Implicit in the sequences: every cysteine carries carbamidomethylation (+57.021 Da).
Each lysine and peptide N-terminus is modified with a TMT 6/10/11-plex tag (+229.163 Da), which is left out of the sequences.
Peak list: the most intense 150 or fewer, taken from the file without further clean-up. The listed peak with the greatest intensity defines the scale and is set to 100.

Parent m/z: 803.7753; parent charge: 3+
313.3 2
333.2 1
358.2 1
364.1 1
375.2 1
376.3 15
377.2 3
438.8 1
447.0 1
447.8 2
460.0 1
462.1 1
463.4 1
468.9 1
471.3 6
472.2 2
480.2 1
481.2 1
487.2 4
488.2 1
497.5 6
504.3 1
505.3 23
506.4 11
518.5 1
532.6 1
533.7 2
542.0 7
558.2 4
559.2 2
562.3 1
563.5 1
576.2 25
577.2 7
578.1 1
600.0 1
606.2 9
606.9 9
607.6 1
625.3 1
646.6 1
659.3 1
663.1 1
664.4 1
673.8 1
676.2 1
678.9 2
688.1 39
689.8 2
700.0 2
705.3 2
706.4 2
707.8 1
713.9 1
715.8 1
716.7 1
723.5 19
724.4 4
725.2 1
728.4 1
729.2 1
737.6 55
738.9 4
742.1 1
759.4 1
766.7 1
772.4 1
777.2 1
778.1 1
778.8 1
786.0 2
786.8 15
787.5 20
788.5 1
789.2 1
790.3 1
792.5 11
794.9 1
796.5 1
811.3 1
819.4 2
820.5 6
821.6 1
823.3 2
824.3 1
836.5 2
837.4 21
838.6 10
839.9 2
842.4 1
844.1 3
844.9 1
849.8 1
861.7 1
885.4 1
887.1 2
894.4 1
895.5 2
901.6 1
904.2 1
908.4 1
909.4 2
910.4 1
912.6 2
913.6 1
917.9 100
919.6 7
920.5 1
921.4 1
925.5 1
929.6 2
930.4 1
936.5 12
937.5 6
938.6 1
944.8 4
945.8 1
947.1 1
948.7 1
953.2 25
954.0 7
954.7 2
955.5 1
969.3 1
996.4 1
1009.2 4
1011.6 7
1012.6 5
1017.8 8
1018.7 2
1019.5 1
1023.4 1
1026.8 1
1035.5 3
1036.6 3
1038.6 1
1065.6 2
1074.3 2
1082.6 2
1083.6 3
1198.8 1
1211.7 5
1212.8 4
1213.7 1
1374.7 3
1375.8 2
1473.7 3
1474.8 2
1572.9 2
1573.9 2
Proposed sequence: QLPGGETVAEYVVNFAEK, probability 99%
Modifications: only the fixed ones; Chemical formula: C104[13C]8H175N23[15N]2O33; Error: +2.0 ppm; Explained intensity: 69%; Bond coverage: 11 of 17; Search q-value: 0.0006; Source protein: WWE domain-containing protein (PAPYR_10033, A0ABQ8UAN2); Organism: Paratrimastix pyriformis; Stretches of unproven order: Q1-L2, P3-V8
Fragment assignments: 917.9 -> b15²⁺; 737.6 -> b12²⁺; 688.1 -> b11²⁺; 953.2 -> b16²⁺; 576.2 -> y3; 505.3 -> y2; 837.4 -> y5; 723.5 -> y4; 376.3 -> y1; 786.8 -> b13²⁺; 936.5 -> y6; 838.6 -> y5 13C; 606.2 -> b10²⁺; 1011.6 -> b8; 542.0 -> b9²⁺; 577.2 -> y3 13C; 937.5 -> y6 13C; 471.3 -> b2; 820.5 -> y5-NH3; 1012.6 -> b8 13C; 1211.7 -> b10; 558.2 -> y3-H2O; 724.4 -> y4 13C; 487.2 -> y2-H2O; 1212.8 -> b10 13C; 377.2 -> y1 13C; 1374.7 -> b11; 844.1 -> b14²⁺; 1473.7 -> b12; 1035.5 -> y7; 472.2 -> b2 13C; 1375.8 -> b11 13C; 706.4 -> y4-NH3; 678.9 -> b11-H2O²⁺; 819.4 -> y5-H2O; 559.2 -> y3-H2O 13C; 895.5 -> b7-NH3; 1082.6 -> b9; 1474.8 -> b12 13C; 821.6 -> y5-NH3 13C; 488.2 -> y2-H2O 13C

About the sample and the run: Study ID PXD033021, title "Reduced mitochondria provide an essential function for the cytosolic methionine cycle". Species: Paratrimastix pyriformis. Recorded for this sample: material: cells; tmt channels: differential centrifugation subcellular fractions (LOPIT). The proteins underwent trypsin digestion. Note that the data were acquired on Orbitrap Fusion with CID fragmentation. Fragments were measured at unit resolution, so match them within 0.5 m/z.